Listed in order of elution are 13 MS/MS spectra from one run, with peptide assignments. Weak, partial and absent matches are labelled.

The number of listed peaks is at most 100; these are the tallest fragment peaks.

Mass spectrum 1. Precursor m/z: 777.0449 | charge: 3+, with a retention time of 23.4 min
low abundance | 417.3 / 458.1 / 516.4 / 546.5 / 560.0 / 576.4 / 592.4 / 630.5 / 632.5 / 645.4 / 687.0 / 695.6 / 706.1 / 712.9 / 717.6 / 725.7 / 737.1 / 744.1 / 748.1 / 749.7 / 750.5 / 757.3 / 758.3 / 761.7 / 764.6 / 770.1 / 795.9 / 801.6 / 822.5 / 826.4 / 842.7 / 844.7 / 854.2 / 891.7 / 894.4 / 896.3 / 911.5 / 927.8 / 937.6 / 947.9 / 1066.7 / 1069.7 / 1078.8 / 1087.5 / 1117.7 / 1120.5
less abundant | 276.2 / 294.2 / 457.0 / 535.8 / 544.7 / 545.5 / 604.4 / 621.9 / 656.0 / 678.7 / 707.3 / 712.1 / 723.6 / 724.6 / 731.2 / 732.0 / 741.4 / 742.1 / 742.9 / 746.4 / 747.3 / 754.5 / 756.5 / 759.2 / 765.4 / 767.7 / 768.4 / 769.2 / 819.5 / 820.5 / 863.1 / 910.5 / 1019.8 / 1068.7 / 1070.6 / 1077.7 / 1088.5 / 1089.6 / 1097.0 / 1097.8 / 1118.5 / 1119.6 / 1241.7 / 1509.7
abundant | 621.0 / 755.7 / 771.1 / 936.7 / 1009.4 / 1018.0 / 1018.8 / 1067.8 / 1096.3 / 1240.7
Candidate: HGVYFSKPGN[Deamidated]GIC[Carbamidomethyl]HQVEIER selected as M+1, 90%
Theoretical neutral mass: 2327.1117 Da
Peak annotations: {"417.3": "y3+", "645.4": "y5+", "910.5": "y7+", "1070.6": "y8+", "592.4": "y9++", "1240.7": "y10+", "621.0": "y10++", "678.7": "y11++", "707.3": "y12++", "1509.7": "y13+", "755.7": "y13++", "863.1": "y15++", "936.7": "y16++", "1018.0": "y17++", "1067.8": "y18++", "1096.3": "y19++", "731.2": "y19+++", "294.2": "b3+", "604.4": "b5+", "1088.5": "b10+", "544.7": "b10++", "842.7": "b15++", "1077.7": "b19++", "854.2": "y15-H2O++", "276.2": "b3-H2O+", "801.6": "b7-H2O+", "535.8": "y8++ or b10-H2O++", "819.5": "b7+ or y14++", "771.1": "p-H2O+++", "911.5": "y7+ iso1", "1089.6": "b10+ iso1", "1241.7": "y10+ iso1"}

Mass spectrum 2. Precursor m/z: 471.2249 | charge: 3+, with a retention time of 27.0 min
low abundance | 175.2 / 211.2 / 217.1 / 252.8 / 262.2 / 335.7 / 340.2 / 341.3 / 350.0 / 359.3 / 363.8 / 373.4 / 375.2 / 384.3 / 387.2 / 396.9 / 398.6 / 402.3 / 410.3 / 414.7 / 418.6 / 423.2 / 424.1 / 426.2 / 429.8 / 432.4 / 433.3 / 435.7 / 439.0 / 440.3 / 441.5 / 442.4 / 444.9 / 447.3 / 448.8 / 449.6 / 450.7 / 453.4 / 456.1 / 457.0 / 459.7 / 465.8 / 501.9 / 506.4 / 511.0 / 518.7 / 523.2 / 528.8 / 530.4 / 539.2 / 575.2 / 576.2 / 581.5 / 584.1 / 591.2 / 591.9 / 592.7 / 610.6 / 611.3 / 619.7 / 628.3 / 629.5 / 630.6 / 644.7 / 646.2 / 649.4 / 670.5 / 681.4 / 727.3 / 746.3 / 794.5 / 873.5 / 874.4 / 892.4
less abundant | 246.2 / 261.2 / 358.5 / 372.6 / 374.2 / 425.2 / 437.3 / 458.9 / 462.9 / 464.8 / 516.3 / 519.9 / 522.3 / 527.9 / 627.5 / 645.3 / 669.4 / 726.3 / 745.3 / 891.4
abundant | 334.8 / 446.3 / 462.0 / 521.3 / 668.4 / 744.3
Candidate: GTAQN[Deamidated]GDVFFQAR, 98%
Theoretical neutral mass: 1410.6528 Da; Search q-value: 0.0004; Protein: Pyruvate:ferredoxin oxidoreductase (nifJ, A0AAC9W427); Location: 217-229; Protein's organism: Eubacterium limosum
Peak annotations: {"175.2": "y1+", "246.2": "y2+", "374.2": "y3+", "521.3": "y4+", "261.2": "y4++", "668.4": "y5+", "334.8": "y5++", "527.9": "y9++", "627.5": "y11++", "645.3": "b7+", "744.3": "b8+", "372.6": "b8++", "891.4": "b9+", "446.3": "b9++", "519.9": "b10++", "340.2": "b4-H2O+", "726.3": "b8-H2O+", "437.3": "b9-H2O++", "375.2": "y3+ iso1", "522.3": "y4+ iso1", "646.2": "b7+ iso1", "669.4": "y5+ iso1", "727.3": "b8-H2O+ iso1", "745.3": "b8+ iso1", "892.4": "b9+ iso1"}

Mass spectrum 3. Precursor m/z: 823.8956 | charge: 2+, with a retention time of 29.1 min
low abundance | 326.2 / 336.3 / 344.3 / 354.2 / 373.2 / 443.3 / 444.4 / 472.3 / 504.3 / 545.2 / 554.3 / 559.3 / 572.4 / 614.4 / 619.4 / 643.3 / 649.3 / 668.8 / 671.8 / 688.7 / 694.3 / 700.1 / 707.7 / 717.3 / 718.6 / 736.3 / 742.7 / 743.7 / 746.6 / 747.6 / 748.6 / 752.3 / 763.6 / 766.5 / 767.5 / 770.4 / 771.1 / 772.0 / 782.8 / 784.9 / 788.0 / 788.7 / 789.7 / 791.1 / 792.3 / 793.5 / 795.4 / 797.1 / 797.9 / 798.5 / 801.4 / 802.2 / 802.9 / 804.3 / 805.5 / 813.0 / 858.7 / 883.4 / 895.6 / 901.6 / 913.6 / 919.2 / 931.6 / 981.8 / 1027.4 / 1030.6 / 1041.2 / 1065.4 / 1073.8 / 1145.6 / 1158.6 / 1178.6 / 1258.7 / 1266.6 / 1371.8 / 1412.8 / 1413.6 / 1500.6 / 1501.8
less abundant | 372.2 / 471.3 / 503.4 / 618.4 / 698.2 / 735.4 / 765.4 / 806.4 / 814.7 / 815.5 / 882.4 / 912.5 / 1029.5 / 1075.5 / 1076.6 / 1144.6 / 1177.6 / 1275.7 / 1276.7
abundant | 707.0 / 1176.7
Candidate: YAHVTYFFN[Deamidated]GGLEK, 98%
Theoretical neutral mass: 1645.7777 Da; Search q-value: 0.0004; Protein: 2,3-bisphosphoglycerate-independent phosphoglycerate mutase (gpmI, A0AAC9QRA7); Location: 334-347; Protein's organism: Eubacterium limosum
Peak annotations: {"503.4": "y5+", "618.4": "y6+", "765.4": "y7+", "912.5": "y8+", "1075.5": "y9+", "1176.7": "y10+", "1275.7": "y11+", "1412.8": "y12+", "707.0": "y12++", "372.2": "b3+", "471.3": "b4+", "572.4": "b5+", "735.4": "b6+", "882.4": "b7+", "1029.5": "b8+", "1144.6": "b9+", "1371.8": "b12+", "895.6": "y8-NH3+", "1158.6": "y10-H2O+", "354.2": "b3-H2O+", "554.3": "b5-H2O+", "443.3": "a4+", "373.2": "b3+ iso1", "472.3": "b4+ iso1", "504.3": "y5+ iso1", "619.4": "y6+ iso1", "736.3": "b6+ iso1", "766.5": "y7+ iso1", "883.4": "b7+ iso1", "913.6": "y8+ iso1", "1030.6": "b8+ iso1", "1076.6": "y9+ iso1", "1145.6": "b9+ iso1", "1177.6": "y10+ iso1", "1276.7": "y11+ iso1", "1413.6": "y12+ iso1"}

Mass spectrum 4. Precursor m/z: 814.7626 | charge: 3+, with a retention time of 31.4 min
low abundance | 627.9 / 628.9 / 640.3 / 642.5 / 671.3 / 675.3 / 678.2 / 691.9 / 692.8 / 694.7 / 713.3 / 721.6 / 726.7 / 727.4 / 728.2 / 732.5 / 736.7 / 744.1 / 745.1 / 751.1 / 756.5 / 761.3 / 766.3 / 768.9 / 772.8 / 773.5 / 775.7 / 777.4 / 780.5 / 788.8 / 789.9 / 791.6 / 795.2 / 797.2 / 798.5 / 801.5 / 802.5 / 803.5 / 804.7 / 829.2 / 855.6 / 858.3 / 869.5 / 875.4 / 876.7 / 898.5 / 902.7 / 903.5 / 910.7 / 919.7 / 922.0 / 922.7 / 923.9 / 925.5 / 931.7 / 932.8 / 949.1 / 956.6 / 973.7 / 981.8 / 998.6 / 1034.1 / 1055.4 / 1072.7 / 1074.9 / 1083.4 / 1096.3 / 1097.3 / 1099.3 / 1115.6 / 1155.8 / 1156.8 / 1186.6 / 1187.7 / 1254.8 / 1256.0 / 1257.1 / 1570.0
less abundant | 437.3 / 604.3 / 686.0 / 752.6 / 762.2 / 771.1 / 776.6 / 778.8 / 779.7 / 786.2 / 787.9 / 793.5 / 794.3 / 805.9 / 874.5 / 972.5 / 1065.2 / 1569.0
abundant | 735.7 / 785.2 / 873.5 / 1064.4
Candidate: DAKPLLFLGHYDVVPTAPGSESK selected as M+1, 99%
Theoretical neutral mass: 2440.2638 Da; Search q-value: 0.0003
Peak annotations: {"604.3": "y6+", "873.5": "y9+", "437.3": "y9++", "972.5": "y10+", "1186.6": "y12+", "829.2": "y16++", "1064.4": "y20++", "752.6": "y21+++", "898.5": "b8+", "686.0": "b12++", "735.7": "b13++", "1569.0": "b14+", "785.2": "b14++", "919.7": "b17++", "874.5": "y9+ iso1", "973.7": "y10+ iso1", "1570.0": "b14+ iso1"}

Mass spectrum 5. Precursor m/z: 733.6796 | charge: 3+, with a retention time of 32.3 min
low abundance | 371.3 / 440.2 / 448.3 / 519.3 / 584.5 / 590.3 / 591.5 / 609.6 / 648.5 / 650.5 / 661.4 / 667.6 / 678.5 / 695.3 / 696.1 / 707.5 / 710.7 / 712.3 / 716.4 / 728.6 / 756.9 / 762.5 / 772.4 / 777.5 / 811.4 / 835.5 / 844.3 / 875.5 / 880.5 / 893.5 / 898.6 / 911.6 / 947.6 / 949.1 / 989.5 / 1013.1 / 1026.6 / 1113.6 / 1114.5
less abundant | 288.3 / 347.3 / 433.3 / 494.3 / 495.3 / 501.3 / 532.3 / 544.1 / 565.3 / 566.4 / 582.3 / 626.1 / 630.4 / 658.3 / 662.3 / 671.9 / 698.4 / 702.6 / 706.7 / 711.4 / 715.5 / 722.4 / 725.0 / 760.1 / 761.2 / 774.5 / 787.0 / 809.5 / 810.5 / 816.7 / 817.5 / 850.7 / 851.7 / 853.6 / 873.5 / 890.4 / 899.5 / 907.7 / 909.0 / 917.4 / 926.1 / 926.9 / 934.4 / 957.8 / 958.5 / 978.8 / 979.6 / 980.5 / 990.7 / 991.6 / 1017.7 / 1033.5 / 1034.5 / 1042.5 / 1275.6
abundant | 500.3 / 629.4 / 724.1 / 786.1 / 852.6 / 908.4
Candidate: N[Deamidated]GAPVAAEVTMADDQVEPDLR, 90%
Theoretical neutral mass: 2198.0161 Da; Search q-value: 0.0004
Peak annotations: {"288.3": "y2+", "500.3": "y4+", "629.4": "y5+", "728.6": "y6+", "695.3": "y12++", "809.5": "y14++", "880.5": "y16++", "440.2": "b5+", "582.3": "b7+", "711.4": "b8+", "810.5": "b9+", "911.6": "b10+", "1113.6": "b12+", "786.1": "b16++", "850.7": "b17++", "1013.1": "b20++", "1033.5": "y20-H2O++", "494.3": "b6-NH3+", "565.3": "b7-NH3+", "893.5": "b10-H2O+", "947.6": "b19-H2O++", "1042.5": "b11+ or y20++", "501.3": "y4+ iso1", "566.4": "b7-NH3+ iso1", "630.4": "y5+ iso1", "712.3": "b8+ iso1", "811.4": "b9+ iso1"}

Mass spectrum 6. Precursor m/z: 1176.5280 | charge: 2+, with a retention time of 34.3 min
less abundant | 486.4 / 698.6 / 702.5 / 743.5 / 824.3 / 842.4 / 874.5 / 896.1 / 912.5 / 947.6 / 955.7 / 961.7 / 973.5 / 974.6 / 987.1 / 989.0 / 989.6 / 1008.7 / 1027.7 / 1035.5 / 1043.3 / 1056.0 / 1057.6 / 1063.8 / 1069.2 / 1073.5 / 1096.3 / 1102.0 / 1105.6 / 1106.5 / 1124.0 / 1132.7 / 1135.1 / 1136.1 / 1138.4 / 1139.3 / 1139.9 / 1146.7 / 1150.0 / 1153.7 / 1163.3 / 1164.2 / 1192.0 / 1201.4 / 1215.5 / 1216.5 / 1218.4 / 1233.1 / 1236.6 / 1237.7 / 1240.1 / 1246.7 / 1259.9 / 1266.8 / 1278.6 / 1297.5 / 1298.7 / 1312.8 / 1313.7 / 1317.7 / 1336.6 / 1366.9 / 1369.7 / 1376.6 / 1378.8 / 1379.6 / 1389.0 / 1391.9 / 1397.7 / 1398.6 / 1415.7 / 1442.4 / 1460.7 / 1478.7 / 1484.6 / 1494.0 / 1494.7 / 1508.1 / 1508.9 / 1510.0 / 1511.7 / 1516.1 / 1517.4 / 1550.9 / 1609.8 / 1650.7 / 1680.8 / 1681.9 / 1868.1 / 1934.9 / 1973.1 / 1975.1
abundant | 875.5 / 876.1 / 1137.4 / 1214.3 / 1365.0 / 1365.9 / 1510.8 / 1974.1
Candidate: GELGEADAVLC[Carbamidomethyl]MAC[Carbamidomethyl]GDGVQ[Deamidated]TVAK, 50%
Peak annotations: {"875.5": "y9+", "1035.5": "y10+", "1106.5": "y11+", "1237.7": "y12+", "1397.7": "y13+", "1510.8": "y14+", "1609.8": "y15+", "1680.8": "y16+", "486.4": "b5+", "743.5": "b8+", "842.4": "b9+", "1246.7": "b12+", "1317.7": "b13+", "1934.9": "b19+", "824.3": "b9-H2O+", "1511.7": "y14+ iso1"}

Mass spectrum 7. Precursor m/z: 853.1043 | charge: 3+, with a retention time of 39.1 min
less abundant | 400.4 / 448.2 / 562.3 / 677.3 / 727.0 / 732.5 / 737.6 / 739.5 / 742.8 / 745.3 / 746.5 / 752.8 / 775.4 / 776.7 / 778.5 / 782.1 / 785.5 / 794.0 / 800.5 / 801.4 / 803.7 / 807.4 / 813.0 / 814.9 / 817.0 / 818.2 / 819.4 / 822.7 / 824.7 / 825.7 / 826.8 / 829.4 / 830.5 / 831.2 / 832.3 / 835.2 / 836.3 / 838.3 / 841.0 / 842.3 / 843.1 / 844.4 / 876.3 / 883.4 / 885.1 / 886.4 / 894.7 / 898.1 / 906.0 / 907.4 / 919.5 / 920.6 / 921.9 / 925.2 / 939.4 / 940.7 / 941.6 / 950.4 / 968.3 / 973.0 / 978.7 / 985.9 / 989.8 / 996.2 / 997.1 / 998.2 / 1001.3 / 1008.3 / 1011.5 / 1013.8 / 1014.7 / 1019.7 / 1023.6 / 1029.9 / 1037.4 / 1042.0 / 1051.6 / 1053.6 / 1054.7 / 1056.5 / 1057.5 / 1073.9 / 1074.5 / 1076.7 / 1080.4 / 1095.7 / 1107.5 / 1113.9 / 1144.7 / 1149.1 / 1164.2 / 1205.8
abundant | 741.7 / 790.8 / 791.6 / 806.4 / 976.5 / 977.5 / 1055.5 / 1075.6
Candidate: EAGMEQVPVISLNLVGLEDNPGFK selected as M+1, 90%; else EAGMEQVPVISLN[Deamidated]LVGLEDNPGFK, 5%
A deamidated peptide is hard to tell from a heavier isotope of the unmodified one.
Theoretical neutral mass: 2555.2941 Da; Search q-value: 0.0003
Peak annotations for the leading candidate: {"448.2": "y4+", "562.3": "y5+", "677.3": "y6+", "806.4": "y7+", "919.5": "y8+", "976.5": "y9+", "1075.6": "y10+", "745.3": "b7+", "842.3": "b8+", "741.7": "b14++", "790.8": "b15++", "819.4": "b16++", "876.3": "b17++", "940.7": "b18++", "1205.8": "b23++", "807.4": "y7+ iso1", "843.1": "b8+ iso1", "977.5": "y9+ iso1", "1076.7": "y10+ iso1"}

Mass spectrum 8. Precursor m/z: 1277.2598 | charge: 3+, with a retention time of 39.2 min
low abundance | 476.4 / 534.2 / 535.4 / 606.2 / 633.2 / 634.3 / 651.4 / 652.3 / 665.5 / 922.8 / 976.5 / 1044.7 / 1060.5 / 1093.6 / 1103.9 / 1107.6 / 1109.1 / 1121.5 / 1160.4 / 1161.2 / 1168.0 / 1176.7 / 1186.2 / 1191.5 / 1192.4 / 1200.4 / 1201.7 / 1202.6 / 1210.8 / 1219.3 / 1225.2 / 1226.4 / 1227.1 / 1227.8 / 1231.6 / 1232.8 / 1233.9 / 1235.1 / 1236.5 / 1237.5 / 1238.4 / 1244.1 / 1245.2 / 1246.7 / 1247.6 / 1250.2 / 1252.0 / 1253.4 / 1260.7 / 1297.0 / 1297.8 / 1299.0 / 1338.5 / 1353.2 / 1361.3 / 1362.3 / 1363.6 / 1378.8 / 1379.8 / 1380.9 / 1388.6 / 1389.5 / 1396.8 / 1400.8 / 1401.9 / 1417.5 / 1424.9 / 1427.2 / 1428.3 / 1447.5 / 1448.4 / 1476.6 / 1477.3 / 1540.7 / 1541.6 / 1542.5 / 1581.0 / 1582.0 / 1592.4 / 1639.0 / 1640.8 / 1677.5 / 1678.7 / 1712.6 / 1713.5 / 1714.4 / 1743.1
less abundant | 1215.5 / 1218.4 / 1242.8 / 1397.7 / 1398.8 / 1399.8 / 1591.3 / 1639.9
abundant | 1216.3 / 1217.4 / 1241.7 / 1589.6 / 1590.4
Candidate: SGEMFVPEVMESADTMNEGMQVVKPLITDADMPTK selected as M+2, 85%; else SGEMFVPEVMESADTMN[Deamidated]EGMQVVKPLITDADMPTK selected as M+1, 5%
A deamidated peptide is hard to tell from a heavier isotope of the unmodified one.
Theoretical neutral mass: 3826.7484 Da; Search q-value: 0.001
Peak annotations for the leading candidate: {"476.4": "y4+", "1201.7": "y11+", "1253.4": "y23++", "1297.0": "y24++", "1361.3": "y25++", "1589.6": "y29++", "1639.0": "y30++", "1712.6": "y31++", "651.4": "b6+", "976.5": "b9+", "1236.5": "b11+", "1244.1": "y23-H2O++", "633.2": "b6-H2O+", "1191.5": "b22-H2O++", "634.3": "b6-H2O+ iso1", "652.3": "b6+ iso1", "1202.6": "y11+ iso1", "1237.5": "b11+ iso1"}

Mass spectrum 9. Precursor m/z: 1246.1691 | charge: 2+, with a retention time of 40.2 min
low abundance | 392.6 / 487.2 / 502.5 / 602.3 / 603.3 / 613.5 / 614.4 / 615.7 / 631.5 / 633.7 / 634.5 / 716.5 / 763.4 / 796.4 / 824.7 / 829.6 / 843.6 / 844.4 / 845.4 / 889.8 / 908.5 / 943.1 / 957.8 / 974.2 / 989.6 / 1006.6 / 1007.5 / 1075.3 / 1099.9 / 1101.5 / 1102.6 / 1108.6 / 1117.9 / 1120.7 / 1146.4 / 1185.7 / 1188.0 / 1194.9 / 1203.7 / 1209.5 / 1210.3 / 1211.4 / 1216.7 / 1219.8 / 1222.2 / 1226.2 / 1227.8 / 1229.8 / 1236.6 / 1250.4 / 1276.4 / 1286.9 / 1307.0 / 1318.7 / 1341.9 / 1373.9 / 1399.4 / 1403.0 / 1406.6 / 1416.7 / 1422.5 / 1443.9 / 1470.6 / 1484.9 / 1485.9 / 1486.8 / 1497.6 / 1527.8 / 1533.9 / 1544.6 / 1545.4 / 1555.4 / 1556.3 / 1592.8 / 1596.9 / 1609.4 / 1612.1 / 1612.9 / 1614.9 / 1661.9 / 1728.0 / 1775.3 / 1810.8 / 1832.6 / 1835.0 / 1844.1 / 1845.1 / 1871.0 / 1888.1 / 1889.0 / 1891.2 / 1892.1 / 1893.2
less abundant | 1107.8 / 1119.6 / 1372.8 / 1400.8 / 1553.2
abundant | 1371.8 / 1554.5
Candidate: YLPLIYDQLPAENMLITNLQK selected as M+1, 99%
Theoretical neutral mass: 2489.3240 Da; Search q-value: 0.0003; Protein: Lipid II isoglutaminyl synthase (glutamine-hydrolyzing) subunit MurT (murT, A0AAC9W4L2); Location: 119-139; Protein's organism: Eubacterium limosum
Peak annotations: {"716.5": "y6+", "829.6": "y7+", "1203.7": "y10+", "602.3": "y10++", "1371.8": "y12+", "1484.9": "y13+", "1612.9": "y14+", "1728.0": "y15+", "1107.8": "y19++", "1006.6": "b8+", "1119.6": "b9+", "1661.9": "b14+", "1888.1": "b16+", "989.6": "b8-NH3+", "1102.6": "b9-NH3+", "1007.5": "b8+ iso1", "1120.7": "b9+ iso1", "1372.8": "y12+ iso1", "1485.9": "y13+ iso1", "1889.0": "b16+ iso1"}

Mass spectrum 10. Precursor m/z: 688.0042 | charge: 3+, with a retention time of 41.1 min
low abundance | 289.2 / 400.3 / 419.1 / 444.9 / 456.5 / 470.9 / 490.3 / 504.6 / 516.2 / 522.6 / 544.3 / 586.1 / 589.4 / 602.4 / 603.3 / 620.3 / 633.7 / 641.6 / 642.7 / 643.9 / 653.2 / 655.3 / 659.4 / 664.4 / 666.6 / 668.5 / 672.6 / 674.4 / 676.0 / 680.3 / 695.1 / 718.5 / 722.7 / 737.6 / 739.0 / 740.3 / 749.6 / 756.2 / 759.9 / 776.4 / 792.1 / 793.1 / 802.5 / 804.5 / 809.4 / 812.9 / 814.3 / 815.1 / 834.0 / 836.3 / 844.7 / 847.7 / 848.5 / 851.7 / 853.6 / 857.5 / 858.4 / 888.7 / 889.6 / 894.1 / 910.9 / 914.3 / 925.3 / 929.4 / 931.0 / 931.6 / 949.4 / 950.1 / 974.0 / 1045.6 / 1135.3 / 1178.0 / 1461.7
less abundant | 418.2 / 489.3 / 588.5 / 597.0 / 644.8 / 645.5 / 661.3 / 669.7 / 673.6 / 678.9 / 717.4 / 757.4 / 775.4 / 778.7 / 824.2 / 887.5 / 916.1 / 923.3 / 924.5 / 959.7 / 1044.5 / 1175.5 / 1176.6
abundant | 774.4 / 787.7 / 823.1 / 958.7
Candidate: TLN[Deamidated]DVAAATADMLGDLAEAAK, 95%
Theoretical neutral mass: 2060.9936 Da; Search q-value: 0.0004
Peak annotations: {"289.2": "y3+", "418.2": "y4+", "489.3": "y5+", "602.4": "y6+", "717.4": "y7+", "774.4": "y8+", "887.5": "y9+", "759.9": "y16++", "809.4": "y17++", "924.5": "y19++", "544.3": "b5+", "757.4": "b8+", "929.4": "b10+", "1044.5": "b11+", "1175.5": "b12+", "588.5": "b12++", "673.6": "b14++", "787.7": "b16++", "823.1": "b17++", "923.3": "b19++", "958.7": "b20++", "400.3": "y4-H2O+", "949.4": "b20-H2O++", "419.1": "y4+ iso1", "490.3": "y5+ iso1", "718.5": "y7+ iso1", "775.4": "y8+ iso1", "888.7": "y9+ iso1", "1045.6": "b11+ iso1", "1176.6": "b12+ iso1"}

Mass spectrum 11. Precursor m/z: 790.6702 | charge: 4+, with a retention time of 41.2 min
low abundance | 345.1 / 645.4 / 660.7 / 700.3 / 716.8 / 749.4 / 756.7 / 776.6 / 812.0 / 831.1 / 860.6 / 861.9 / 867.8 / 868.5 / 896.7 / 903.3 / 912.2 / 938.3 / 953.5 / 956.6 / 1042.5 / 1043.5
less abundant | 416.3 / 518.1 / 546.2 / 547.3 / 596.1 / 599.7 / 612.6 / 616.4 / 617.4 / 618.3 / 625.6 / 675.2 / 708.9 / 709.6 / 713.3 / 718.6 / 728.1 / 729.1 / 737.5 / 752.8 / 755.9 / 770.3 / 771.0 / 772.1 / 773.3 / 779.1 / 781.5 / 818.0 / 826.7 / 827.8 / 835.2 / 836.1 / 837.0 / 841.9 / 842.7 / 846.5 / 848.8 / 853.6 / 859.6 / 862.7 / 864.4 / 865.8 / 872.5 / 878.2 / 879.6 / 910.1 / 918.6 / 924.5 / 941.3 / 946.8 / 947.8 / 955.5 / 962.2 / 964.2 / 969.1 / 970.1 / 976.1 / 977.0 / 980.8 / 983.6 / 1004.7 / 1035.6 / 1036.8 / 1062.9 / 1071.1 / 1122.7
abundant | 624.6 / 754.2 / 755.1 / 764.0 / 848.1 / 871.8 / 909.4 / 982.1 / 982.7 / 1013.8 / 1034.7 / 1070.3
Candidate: DVSMLAPSIYEAFNIASTGRPGPVVIDIPK selected as M+2, 75%; else DVSMLAPSIYEAFN[Deamidated]IASTGRPGPVVIDIPK selected as M+1, 15%
A deamidated peptide is hard to tell from a heavier isotope of the unmodified one.
Peak annotations for the leading candidate: {"1034.7": "y10+", "624.6": "y12++", "718.6": "y14++", "754.2": "y15++", "867.8": "y17++", "941.3": "y18++", "1122.7": "y21++", "848.1": "y24+++", "871.8": "y25+++", "909.4": "y26+++", "982.1": "y28+++", "546.2": "b5+", "617.4": "b6+", "826.7": "b15++", "861.9": "b16++", "1035.6": "y10+ iso1"}

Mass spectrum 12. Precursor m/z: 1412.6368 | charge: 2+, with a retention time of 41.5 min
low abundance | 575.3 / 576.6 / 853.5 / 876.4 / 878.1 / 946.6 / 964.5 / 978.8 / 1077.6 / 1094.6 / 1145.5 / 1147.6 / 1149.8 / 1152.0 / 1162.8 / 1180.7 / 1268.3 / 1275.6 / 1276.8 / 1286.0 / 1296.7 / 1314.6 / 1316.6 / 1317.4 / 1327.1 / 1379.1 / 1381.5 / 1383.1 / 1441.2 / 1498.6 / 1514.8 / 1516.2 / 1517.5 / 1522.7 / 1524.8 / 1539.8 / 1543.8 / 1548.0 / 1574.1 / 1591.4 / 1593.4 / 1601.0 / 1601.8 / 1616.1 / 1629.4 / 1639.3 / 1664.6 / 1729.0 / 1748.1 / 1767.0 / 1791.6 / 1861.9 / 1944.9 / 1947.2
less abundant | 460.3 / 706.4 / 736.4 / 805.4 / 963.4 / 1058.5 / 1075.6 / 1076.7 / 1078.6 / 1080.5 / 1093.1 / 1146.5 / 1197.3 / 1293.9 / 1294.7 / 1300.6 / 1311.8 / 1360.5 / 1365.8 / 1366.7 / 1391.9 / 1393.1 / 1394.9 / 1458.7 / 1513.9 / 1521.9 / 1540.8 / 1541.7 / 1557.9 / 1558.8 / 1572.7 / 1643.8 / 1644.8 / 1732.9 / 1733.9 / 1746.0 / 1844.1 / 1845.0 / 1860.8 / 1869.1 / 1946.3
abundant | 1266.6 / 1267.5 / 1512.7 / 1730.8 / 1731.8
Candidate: LMNQNFMTLSMFVGMDSAVMDPTSR selected as M+1, 99%
Theoretical neutral mass: 2822.2570 Da; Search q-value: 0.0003; Protein: Methylcorrinoid:tetrahydrofolate methyltransferase (mtqA, P0DX08); Location: 210-234; Protein's organism: Eubacterium limosum
Peak annotations: {"460.3": "y4+", "575.3": "y5+", "706.4": "y6+", "805.4": "y7+", "876.4": "y8+", "1078.6": "y10+", "1266.6": "y12+", "1365.8": "y13+", "1512.7": "y14+", "1643.8": "y15+", "1730.8": "y16+", "1944.9": "y18+", "1180.7": "b10+", "1311.8": "b11+", "1458.7": "b12+", "1557.9": "b13+", "1746.0": "b15+", "1860.8": "b16+", "1075.6": "b9-H2O+", "1076.7": "b9-NH3+", "1294.7": "b11-NH3+", "1539.8": "b13-H2O+", "1540.8": "b13-NH3+", "1729.0": "b15-NH3+", "963.4": "y9+ or b8-NH3+", "1077.6": "b9-NH3+ iso1", "1267.5": "y12+ iso1", "1366.7": "y13+ iso1", "1513.9": "y14+ iso1", "1541.7": "b13-NH3+ iso1", "1558.8": "b13+ iso1", "1644.8": "y15+ iso1", "1731.8": "y16+ iso1", "1861.9": "b16+ iso1"}

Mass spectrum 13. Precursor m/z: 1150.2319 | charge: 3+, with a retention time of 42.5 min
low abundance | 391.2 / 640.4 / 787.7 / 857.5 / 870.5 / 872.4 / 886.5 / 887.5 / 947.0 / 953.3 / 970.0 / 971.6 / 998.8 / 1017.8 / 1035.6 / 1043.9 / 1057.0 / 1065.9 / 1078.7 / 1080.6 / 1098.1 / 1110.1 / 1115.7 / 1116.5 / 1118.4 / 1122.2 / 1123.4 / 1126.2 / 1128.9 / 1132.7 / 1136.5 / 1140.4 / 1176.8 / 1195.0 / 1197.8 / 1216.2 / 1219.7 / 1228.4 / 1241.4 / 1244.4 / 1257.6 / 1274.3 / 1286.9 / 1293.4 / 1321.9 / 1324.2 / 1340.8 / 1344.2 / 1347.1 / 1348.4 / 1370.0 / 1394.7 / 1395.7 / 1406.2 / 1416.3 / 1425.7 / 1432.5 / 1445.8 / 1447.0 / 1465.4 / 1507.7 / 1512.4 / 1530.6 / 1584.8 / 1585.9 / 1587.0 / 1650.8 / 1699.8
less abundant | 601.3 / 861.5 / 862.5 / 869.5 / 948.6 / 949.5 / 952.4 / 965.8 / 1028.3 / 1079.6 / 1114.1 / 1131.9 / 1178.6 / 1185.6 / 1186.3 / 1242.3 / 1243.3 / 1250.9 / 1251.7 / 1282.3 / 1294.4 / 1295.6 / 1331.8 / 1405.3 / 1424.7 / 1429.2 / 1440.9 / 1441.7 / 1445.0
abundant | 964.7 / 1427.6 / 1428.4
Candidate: LDNLIAFVDN[Deamidated]NNLQIDGAITDVMSPYPIDEK, 45%; else LDNLIAFVDNN[Deamidated]NLQIDGAITDVMSPYPIDEK, 35%; else LDNLIAFVDNNN[Deamidated]LQIDGAITDVMSPYPIDEK, 15%
The site of the modification is ambiguous.
Peak annotations for the leading candidate: {"391.2": "y3+", "601.3": "y5+", "861.5": "y7+", "948.6": "y8+", "1079.6": "y9+", "1178.6": "y10+", "1394.7": "y12+", "1507.7": "y13+", "1110.1": "y20++", "1282.3": "y23++", "1331.8": "y24++", "1405.3": "y25++", "1440.9": "y26++", "640.4": "b6+", "886.5": "b8+", "1116.5": "b10+", "1585.9": "b14+", "971.6": "b18++", "1028.3": "b19++", "1078.7": "b20++", "1185.6": "b22++", "1424.7": "b26++", "869.5": "b8-NH3+", "1242.3": "b23-H2O++", "862.5": "y7+ iso1", "870.5": "b8-NH3+ iso1", "949.5": "y8+ iso1", "1080.6": "y9+ iso1", "1395.7": "y12+ iso1", "1587.0": "b14+ iso1"}

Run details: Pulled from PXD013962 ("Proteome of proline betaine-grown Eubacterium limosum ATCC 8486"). The sample comes from Eubacterium limosum. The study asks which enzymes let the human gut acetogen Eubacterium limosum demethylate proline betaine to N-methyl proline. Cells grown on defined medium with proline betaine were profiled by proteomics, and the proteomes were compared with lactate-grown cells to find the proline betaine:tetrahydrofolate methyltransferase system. Recorded for this sample: strain: ATCC 8486; material: cells; medium: defined medium with 50 mM proline betaine; treatment: growth substrate proline betaine. Enzyme: trypsin. Instrument used: Orbitrap Fusion. Fragments were measured at unit resolution, so match them within 0.5 m/z.